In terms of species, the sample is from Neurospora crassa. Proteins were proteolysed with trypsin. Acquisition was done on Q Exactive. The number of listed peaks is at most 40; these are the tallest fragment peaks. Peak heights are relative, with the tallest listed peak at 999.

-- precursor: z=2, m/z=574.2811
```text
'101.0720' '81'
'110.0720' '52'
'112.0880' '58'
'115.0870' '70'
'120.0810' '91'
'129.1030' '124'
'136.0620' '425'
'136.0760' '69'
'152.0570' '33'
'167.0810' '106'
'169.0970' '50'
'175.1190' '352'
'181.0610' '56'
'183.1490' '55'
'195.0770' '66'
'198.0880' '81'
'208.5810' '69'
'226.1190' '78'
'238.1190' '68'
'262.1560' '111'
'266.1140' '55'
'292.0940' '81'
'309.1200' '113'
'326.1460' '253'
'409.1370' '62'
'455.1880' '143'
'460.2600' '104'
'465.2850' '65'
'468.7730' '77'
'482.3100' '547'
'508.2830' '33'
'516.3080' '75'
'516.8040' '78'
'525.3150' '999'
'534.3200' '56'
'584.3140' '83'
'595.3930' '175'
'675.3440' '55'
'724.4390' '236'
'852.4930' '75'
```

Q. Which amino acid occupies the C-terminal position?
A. Arginine, written R.

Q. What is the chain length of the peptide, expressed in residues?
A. 9 residues long.

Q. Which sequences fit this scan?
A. S(ph)QQELPPLR
Confidence in the match: 99%
Competing matches: none

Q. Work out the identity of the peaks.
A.
* 101.0720 = immonium Q
* 112.0880 = immonium R-17
* 175.1190 = y1
* 198.0880 = b2-98
* 326.1460 = b3-98
* 455.1880 = b4-98
* 465.2850 = y4-17
* 482.3100 = y4
* 595.3930 = y5
* 724.4390 = y6
* 852.4930 = y7

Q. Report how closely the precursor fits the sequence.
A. The calculated m/z comes out at 574.2790, for an error of +3.7 ppm.

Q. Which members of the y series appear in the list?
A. y1, y4, y5, y6 and y7.

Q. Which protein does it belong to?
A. BHLH domain-containing protein (NCU02957, V5IRG9), residues 440 to 448.

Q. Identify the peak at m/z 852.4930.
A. m/z 852.4930 = y7; the last 7 residues (QELPPLR), charge 1+.